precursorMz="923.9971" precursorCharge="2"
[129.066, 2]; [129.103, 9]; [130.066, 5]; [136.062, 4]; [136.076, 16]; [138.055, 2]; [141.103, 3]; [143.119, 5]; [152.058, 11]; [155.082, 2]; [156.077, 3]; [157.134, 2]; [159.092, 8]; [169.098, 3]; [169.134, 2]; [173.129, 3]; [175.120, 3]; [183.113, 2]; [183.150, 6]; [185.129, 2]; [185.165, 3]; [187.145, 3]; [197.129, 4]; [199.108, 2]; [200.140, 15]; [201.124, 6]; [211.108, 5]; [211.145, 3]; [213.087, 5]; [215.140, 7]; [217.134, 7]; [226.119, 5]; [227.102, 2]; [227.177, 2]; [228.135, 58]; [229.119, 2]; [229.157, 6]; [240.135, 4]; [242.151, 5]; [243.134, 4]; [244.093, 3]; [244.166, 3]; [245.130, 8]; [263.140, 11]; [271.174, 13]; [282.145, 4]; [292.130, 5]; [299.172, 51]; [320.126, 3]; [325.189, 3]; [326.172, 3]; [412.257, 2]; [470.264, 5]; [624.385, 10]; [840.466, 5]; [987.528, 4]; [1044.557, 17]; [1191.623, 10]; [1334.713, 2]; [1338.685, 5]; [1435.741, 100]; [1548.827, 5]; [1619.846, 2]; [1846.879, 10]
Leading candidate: NLALPFFGFSEPLAAPR
Certainty: confident
Next best: -
Elemental formula: C89H131N21O22; Error: +1.0 ppm; Matched intensity: 68%; Bonds covered: 10 of 16; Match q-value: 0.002; From protein: Ubiquitin-like modifier-activating enzyme 1 (Uba1, Q02053); Specificity: one end was not made by the enzyme
Interpreted peaks: y1 175.120, y6 624.385, y8 840.466, y9 987.528, y10 1044.557, y11 1191.623, y12 1338.685, y13 1435.741, y14 1548.827, b2 228.135, b3 299.172, b4 412.257, b2-NH3 211.108, b3-NH3 282.145, a2 200.140, a3 271.174, int AP-CO 141.103, int LA-CO 157.134, int AP 169.098, int LP-CO 183.150, int LA 185.129, int EP-CO 199.108, int LP 211.145, int PF-CO 217.134, int EP 227.102, int AAP 240.135, int PF 245.130, int GFS 292.130

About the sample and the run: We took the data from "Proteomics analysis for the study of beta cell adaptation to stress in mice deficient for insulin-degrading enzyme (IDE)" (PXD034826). In terms of species, the sample is from Mus musculus. Sample details: strain: NOD; material: pancreatic islets. The proteins were cleaved with trypsin. The mass spectrometer was timsTOF. Processing: isotope clusters collapsed and converted to charge 1; other peaks left as measured.